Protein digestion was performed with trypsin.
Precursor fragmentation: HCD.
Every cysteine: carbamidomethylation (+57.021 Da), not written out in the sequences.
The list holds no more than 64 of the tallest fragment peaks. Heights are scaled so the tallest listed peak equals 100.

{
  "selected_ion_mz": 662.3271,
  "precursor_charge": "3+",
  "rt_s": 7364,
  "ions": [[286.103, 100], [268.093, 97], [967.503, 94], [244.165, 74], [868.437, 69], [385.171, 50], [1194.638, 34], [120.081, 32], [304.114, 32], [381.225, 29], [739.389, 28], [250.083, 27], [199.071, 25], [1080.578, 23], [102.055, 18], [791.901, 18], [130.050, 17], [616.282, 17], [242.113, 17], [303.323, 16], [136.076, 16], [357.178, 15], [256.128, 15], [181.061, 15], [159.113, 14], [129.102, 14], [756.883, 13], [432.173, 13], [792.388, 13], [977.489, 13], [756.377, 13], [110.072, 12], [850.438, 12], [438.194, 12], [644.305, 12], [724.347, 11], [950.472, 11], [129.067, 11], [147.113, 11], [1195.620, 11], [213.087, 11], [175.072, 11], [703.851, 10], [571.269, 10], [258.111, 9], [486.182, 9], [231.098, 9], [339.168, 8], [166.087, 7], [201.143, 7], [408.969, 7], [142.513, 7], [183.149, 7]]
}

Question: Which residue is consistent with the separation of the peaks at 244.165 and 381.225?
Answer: They sit 137.060 apart, and that matches histidine (H) (residue mass 137.059).

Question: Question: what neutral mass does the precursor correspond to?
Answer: From (m/z − 1.00728) × 3 we get 1983.959 Da.

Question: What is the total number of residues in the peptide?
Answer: A total of 18 residues.

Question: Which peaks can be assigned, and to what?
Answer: 286.103 b3-H2O, 967.503 y8, 244.165 y2, 868.437 y7, 385.171 b4-H2O, 1194.638 y10, 304.114 b3, 381.225 y3, 739.389 y6, 199.071 b2-H2O, 1080.578 y9, 102.055 a1, 791.901 y14++, 130.050 b1, 357.178 internal ENI, 129.102 y1-H2O, 756.883 y13++ 13C, 432.173 internal STEN, 756.377 y13++, 110.072 immonium H, 950.472 y8-NH3, 147.113 y1, 213.087 internal TE-H2O, 175.072 internal SS, 703.851 y12-H2O++, 231.098 internal TE, 339.168 internal ENI-H2O

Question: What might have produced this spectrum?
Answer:
#1 [Acetyl]-SSSVASTENIVENMLHPK (prob. 99%)